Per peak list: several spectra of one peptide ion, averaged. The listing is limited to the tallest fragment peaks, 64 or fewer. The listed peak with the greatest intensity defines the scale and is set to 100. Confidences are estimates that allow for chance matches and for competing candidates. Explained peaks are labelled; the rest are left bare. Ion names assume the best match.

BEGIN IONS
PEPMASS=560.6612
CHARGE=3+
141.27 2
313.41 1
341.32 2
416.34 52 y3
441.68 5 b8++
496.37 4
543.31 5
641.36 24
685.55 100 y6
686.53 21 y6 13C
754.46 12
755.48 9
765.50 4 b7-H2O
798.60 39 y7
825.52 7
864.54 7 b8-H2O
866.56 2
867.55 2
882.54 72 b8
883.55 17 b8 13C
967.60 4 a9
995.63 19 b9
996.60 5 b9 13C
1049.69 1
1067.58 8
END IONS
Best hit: KLPADEEVLAVVLQR
Chance of being right: 0.60

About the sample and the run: In terms of species, the sample is from Zea mays. Fragmented by HCD. Low-resolution MS/MS; allow 0.5 m/z on fragment masses.